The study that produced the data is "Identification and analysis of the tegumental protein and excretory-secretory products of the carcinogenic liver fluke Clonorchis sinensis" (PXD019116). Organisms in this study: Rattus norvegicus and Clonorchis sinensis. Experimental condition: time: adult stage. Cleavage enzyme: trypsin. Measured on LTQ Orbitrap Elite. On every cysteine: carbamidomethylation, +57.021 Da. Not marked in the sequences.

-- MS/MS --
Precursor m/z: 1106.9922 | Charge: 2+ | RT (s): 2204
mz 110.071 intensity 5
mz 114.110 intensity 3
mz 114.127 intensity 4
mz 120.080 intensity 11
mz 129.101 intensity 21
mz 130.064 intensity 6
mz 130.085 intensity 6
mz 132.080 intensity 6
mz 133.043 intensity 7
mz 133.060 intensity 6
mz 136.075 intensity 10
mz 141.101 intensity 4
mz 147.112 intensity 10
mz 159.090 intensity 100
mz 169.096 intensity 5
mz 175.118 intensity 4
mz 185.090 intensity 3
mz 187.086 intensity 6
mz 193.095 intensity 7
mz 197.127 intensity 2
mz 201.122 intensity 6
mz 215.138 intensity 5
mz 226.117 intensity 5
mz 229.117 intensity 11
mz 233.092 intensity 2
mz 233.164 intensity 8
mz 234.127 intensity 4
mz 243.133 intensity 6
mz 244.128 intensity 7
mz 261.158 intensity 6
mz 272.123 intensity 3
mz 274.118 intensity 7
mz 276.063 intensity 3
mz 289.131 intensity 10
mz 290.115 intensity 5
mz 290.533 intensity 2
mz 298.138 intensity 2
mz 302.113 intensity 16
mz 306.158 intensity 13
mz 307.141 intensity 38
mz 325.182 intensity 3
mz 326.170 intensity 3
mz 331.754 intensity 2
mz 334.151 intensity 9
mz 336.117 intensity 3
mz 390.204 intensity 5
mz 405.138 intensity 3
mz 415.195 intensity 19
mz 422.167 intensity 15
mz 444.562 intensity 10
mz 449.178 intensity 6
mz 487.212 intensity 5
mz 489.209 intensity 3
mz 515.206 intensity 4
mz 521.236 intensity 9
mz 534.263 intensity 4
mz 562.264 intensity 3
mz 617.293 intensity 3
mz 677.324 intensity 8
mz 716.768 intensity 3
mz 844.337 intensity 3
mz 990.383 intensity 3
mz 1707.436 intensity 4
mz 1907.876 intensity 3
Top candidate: IDWFLEMDKNEDGVVDCK (0.90)
Elemental formula: C96H145N23O33S2
Precursor error: -5.3 ppm
Share of listed intensity explained: 73%
Bond coverage: 8 of 17
Taxon: Clonorchis sinensis
Measured neutral mass: 2211.970 Da
Order taken from the database: I1-D2, L5-D12, G13-V14
Fragment annotation:
mz,ion
159.090,imm W
307.141,y2
129.101,y1-H2O
415.195,b3
302.113,DW internal
422.167,y3
306.158,WF-CO internal
229.117,b2
120.080,imm F
289.131,y2-H2O
147.112,y1
334.151,WF internal
521.236,y4
677.324,y6
233.164,FL-CO internal
274.118,DW-CO internal
133.043,imm C(cam)
244.128,DK internal
201.122,a2
449.178,DWF internal
243.133,LE internal
261.158,FL internal
130.085,y1-NH3
487.212,DKNE internal
290.115,y2-NH3
215.138,LE-CO internal
276.063,DC internal
562.264,b4
405.138,y3-NH3
272.123,DGV internal
489.209,MDKN internal